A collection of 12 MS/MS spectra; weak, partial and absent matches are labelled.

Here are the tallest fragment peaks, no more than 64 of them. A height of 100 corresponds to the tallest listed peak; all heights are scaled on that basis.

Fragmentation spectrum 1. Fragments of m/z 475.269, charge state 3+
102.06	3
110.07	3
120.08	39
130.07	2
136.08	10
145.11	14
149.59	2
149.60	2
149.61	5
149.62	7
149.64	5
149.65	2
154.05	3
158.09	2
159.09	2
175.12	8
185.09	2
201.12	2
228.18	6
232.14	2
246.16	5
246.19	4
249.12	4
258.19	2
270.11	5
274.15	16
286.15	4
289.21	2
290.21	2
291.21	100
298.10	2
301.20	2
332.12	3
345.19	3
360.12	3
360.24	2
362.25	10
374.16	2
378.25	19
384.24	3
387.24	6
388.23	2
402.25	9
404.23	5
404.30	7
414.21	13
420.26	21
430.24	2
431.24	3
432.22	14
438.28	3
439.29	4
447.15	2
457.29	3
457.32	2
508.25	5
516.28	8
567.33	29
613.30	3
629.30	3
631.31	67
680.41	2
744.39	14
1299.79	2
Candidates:
#1 (+144.10)-EIEDLLFEK(+144.10) (secure)
Assignments: y1 at 291.21, b4 at 631.31, imm F at 120.08, y3 at 567.33, y2 at 420.26, b1 at 274.15, tag ion at 145.11, b5 at 744.39, y2-H2O at 402.25, b3 at 516.28, b2 at 387.24, a1 at 246.16, b4-H2O at 613.30, imm E at 102.06, y4 at 680.41

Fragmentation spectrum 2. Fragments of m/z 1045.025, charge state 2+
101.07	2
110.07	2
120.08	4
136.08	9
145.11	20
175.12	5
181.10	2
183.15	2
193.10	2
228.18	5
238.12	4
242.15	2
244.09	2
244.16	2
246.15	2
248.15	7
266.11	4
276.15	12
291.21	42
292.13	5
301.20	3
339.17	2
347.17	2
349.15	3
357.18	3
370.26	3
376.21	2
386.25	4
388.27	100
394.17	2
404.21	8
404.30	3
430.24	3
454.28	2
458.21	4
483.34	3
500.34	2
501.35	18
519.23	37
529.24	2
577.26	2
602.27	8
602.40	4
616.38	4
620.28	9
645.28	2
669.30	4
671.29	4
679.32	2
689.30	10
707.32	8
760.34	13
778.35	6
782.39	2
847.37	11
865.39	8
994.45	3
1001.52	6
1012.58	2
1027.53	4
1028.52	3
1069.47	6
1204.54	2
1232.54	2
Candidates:
#1 (+144.10)-MQDTSASFGYQLDLPK(+144.10) (secure)
Assignments: y2 at 388.27, y1 at 291.21, b3 at 519.23, tag ion at 145.11, y3 at 501.35, b6-H2O at 760.34, b1 at 276.15, b7-H2O at 847.37, b5-H2O at 689.30, imm Y at 136.08, b4 at 620.28, b7 at 865.39, b4-H2O at 602.27, b5 at 707.32, b2 at 404.21, a1 at 248.15, b6 at 778.35, b9 at 1069.47, int. YQ at 292.13, imm F at 120.08, y4 at 616.38, b8-H2O at 994.45, int. QLD at 357.18, y2-H2O at 370.26, int. GYQ at 349.15, y3-H2O at 483.34, a5 at 679.32, a2 at 376.21, imm Q at 101.07, a10 at 1204.54, int. QL at 242.15, b10 at 1232.54, int. QD at 244.09

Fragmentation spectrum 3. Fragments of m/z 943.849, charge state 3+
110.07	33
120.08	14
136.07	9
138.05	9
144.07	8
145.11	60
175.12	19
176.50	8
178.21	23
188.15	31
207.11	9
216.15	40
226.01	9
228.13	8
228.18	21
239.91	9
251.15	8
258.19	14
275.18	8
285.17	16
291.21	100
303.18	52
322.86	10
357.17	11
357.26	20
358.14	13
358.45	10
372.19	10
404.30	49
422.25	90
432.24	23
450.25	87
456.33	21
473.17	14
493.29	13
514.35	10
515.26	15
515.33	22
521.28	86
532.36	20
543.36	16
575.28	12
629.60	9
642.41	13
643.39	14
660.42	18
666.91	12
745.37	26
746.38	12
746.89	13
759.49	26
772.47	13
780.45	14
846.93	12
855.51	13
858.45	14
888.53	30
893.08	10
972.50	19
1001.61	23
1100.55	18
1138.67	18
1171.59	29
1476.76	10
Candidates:
#1 (+144.10)-ASFAPMEDK(+144.10)LNQAHLEVQQLK(+144.10) (secure)
Assignments: y1 at 291.21, a3 at 422.25, b3 at 450.25, b4 at 521.28, tag ion at 145.11, b2 at 303.18, y2 at 404.30, b1 at 216.15, imm H at 110.07, a1 at 188.15, y6 at 888.53, y5 at 759.49, int. PMEDK(+144.10) at 745.37, b3-H2O at 432.24, y7 at 1001.61, y3-NH3 at 515.33, y3 at 532.36, y4 at 660.42, y8 at 1138.67, b2-H2O at 285.17, imm F at 120.08, int. PMED at 473.17, y4-NH3 at 643.39, int. PMEDK(+144.10)L at 858.45, int. PME at 358.14, a4 at 493.29, b11^2 at 746.89, y4-H2O at 642.41, int. EVQ at 357.17, y3-H2O at 514.35, int. HL at 251.15, int. LN at 228.13, a2 at 275.18

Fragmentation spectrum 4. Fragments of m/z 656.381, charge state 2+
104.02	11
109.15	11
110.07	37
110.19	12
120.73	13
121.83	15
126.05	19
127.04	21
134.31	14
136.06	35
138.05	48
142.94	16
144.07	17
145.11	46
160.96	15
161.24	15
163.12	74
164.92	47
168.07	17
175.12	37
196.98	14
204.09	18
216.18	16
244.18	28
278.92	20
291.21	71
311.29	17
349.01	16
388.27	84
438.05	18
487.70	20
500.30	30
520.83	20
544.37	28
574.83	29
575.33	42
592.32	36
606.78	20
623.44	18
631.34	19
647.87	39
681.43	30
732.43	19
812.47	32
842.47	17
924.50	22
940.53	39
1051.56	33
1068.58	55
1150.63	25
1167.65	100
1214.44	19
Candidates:
#1 (+144.10)-VQQMHRPK(+144.10) (secure)
Assignments: y2 at 388.27, y1 at 291.21, y7 at 1068.58, tag ion at 145.11, y6 at 940.53, parent-NH3^2 at 647.87, imm H at 110.07, y7-NH3 at 1051.56, y5 at 812.47, b3 at 500.30, y4 at 681.43, y3 at 544.37, b1 at 244.18, b6 at 924.50, b4 at 631.34, a1 at 216.18

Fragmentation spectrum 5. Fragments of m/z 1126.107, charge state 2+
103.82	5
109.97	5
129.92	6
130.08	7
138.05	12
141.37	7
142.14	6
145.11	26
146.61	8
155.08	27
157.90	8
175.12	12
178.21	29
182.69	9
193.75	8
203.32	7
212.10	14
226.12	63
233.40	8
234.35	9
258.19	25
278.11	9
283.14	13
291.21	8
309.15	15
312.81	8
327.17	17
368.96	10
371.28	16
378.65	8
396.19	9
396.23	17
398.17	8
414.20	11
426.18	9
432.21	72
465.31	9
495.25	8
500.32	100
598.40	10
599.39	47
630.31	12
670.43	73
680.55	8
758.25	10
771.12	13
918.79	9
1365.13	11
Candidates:
#1 (+144.10)-IIEVAPQVATQNVNPTPGATS (probable)
Assignments: b3 at 500.32, b5 at 670.43, y5 at 432.21, int. PQ at 226.12, b4 at 599.39, int. PG at 155.08, tag ion at 145.11, b1 at 258.19, int. TPGA at 327.17, int. VAPQ at 396.23, b2 at 371.28, int. NP at 212.10, y7 at 630.31, y5-H2O at 414.20

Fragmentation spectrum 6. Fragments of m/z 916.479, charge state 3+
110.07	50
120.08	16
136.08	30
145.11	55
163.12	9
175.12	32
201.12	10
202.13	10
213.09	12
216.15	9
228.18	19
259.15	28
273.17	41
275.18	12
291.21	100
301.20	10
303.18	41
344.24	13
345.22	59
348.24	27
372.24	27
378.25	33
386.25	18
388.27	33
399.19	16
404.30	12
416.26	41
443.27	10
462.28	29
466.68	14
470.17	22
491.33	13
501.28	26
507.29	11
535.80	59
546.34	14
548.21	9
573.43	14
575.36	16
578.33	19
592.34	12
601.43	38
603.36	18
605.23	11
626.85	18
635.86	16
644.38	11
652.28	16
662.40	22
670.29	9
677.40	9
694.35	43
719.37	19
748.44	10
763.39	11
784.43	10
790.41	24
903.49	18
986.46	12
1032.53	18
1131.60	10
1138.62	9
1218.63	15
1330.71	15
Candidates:
#1 (+144.10)-ALK(+144.10)PPC(+57.02)DLSMQSVEIAGTTDGIR (secure)
Assignments: b7^2 at 535.80, y3 at 345.22, tag ion at 145.11, b3 at 601.43, y1 at 175.12, y8 at 790.41, int. PPC(+57.02)D at 470.17, y7 at 719.37, b9-H2O^2 at 626.85, y9 at 903.49, y10 at 1032.53, b9^2 at 635.86, y12 at 1218.63, a3 at 573.43, b8^2 at 592.34, y11 at 1131.60, b1 at 216.15, int. PPC(+57.02)DLS at 670.29

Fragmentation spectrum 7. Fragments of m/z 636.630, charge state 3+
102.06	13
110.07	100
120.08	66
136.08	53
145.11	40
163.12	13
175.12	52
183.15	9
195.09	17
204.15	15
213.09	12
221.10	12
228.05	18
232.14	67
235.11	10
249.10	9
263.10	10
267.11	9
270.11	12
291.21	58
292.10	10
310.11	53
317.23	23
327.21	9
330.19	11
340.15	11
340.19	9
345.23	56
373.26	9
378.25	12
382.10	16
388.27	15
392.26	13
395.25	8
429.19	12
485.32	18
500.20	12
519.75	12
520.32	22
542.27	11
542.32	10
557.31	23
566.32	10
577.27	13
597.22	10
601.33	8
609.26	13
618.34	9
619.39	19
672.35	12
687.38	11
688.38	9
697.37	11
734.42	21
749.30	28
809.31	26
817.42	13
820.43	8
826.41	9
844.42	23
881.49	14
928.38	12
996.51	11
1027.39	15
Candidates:
#1 (+144.10)-NAC(+57.02)GSDYDFDVFVVR (secure)
Assignments: imm F at 120.08, imm Y at 136.08, y1 at 175.12, tag ion at 145.11, b6 at 749.30, y4 at 520.32, y6 at 734.42, y5 at 619.39, b8 at 1027.39, y7 at 881.49, b2 at 330.19, y8 at 996.51, y3 at 373.26

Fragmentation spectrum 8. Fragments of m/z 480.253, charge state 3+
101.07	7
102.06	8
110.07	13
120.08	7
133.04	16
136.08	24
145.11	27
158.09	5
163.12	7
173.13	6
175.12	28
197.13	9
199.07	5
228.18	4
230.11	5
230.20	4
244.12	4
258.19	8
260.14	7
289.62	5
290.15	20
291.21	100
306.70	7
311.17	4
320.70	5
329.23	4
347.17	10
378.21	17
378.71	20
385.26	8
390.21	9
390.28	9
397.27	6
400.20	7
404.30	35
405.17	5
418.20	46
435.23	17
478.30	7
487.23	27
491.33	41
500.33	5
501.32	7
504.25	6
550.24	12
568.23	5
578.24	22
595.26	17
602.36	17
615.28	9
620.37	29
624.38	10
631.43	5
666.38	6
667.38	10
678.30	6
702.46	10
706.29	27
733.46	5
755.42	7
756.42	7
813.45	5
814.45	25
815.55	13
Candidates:
#1 (+144.10)-DSAC(+57.02)QLESLK(+144.10) (secure)
Assignments: y1 at 291.21, b3 at 418.20, y3 at 491.33, y2 at 404.30, y4 at 620.37, b5 at 706.29, tag ion at 145.11, b4 at 578.24, y4-H2O at 602.36, imm C(cam) at 133.04, a4 at 550.24, b2 at 347.17, a3 at 390.21, imm E at 102.06, b3-H2O at 400.20, b1 at 260.14, imm Q at 101.07, a5 at 678.30, y5 at 733.46

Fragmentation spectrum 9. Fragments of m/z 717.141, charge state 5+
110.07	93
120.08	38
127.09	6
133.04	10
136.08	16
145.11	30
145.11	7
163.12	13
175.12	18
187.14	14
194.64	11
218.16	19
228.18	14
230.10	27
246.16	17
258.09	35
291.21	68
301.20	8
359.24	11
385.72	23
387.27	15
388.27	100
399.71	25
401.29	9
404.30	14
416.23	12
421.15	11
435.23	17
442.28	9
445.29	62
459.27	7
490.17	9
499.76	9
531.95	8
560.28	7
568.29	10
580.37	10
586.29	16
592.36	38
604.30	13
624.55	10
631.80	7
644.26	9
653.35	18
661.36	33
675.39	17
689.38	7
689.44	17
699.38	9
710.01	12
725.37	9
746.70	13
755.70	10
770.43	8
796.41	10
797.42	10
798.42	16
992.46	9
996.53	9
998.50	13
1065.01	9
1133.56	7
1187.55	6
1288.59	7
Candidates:
#1 (+144.10)-TLTSGGHAEHEGK(+144.10)PYC(+57.02)NHPC(+57.02)YSAM(+15.99)FGPK(+144.10) (secure)
Assignments: y2 at 388.27, imm H at 110.07, y1 at 291.21, y3 at 445.29, y4 at 592.36, imm F at 120.08, int. PC(+57.02) at 258.09, b6 at 661.36, tag ion at 145.11, int. PC(+57.02)-CO at 230.10, b7^2 at 399.71, a1 at 218.16, y5-CH4SO at 675.39, b8^2 at 435.23, b1 at 246.16, b7 at 798.42, imm Y at 136.08, b9 at 998.50, b17^3 at 710.01, int. PYC(+57.02) at 421.15, b2 at 359.24, y2^2 at 194.64, b13^2 at 797.42, b10^2 at 568.29, b18^3 at 755.70, imm C(cam) at 133.04, b3-H2O at 442.28, b9^2 at 499.76, y8-CH4SO at 996.53, a7 at 770.43, b13^3 at 531.95, int. EGK(+144.10) at 459.27

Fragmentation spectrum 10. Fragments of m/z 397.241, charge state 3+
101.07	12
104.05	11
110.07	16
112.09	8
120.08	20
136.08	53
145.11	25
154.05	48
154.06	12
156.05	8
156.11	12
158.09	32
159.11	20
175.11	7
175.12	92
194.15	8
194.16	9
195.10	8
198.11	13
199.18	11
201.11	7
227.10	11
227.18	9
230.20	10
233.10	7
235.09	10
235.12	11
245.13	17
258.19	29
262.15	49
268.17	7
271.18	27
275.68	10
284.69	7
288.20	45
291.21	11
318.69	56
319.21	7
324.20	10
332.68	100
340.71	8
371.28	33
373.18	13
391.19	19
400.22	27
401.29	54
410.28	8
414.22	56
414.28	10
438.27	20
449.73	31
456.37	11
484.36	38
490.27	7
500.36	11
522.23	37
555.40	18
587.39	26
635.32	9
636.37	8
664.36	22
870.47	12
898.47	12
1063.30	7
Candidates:
#1 (+144.10)-LLLAIMESR (uncertain)
#2 (+144.10)-LLLALMESR (uncertain)
I/L variants: identical fragment masses.
Assignments for the first candidate: y1 at 175.12, y2 at 262.15, b3 at 484.36, y4 at 522.23, b2 at 371.28, y1-NH3 at 158.09, b1 at 258.19, tag ion at 145.11, y3 at 391.19, b4 at 555.40, y2-NH3 at 245.13, y3-H2O at 373.18, imm M at 104.05, a3 at 456.37, a1 at 230.20, y5 at 635.32, imm R-NH3 at 112.09

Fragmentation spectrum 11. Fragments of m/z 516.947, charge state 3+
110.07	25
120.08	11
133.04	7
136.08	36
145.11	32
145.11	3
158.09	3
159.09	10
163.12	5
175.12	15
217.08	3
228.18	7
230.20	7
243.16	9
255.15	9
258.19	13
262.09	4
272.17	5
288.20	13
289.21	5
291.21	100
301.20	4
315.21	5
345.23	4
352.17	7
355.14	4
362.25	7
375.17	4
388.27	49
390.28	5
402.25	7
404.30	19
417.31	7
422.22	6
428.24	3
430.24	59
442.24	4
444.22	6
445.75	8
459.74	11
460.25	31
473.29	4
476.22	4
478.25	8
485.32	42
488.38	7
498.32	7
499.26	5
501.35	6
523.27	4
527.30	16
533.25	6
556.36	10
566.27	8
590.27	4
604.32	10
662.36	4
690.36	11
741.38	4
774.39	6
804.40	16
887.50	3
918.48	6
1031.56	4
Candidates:
#1 (+144.10)-GLDPYNM(+15.99)LPPK(+144.10) (secure)
Assignments: y1 at 291.21, b3 at 430.24, y2 at 388.27, y3 at 485.32, imm Y at 136.08, tag ion at 145.11, b4 at 527.30, b6 at 804.40, b5 at 690.36, y3^2 at 243.16, a3 at 402.25, b2 at 315.21, int. PYN at 375.17, int. NM(+15.99) at 262.09, a5 at 662.36

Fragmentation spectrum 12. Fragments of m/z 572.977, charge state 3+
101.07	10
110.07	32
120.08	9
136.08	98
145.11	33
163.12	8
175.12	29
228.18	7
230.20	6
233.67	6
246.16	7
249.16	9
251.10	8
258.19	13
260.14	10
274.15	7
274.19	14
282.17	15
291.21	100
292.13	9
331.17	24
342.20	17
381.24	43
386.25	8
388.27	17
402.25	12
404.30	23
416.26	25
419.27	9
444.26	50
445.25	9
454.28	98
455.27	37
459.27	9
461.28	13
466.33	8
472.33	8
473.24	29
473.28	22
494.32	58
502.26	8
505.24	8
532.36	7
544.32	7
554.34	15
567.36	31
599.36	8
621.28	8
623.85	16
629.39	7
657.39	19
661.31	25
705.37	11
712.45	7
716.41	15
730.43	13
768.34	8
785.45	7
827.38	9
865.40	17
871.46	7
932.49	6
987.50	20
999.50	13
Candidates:
#1 (+144.10)-HVIYQSDYLYK(+144.10) (secure)
Assignments: y1 at 291.21, imm Y at 136.08, y2 at 454.28, b3 at 494.32, b2 at 381.24, tag ion at 145.11, imm H at 110.07, y3 at 567.36, b7 at 987.50, b4 at 657.39, b1 at 282.17, y1-NH3 at 274.19, y4 at 730.43, imm Q at 101.07, int. YQ at 292.13, a3 at 466.33, a4 at 629.39, b5 at 785.45, y6 at 932.49

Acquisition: Organism: Mus musculus. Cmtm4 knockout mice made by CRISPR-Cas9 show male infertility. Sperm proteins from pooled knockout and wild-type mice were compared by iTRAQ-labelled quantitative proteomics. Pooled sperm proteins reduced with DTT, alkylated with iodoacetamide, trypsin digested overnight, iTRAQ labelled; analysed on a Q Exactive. Sample conditions: material: sperm; itraq mix: Cmtm4 knockout and wild type. For digestion, trypsin was used. Mass spectrometer used: Q Exactive.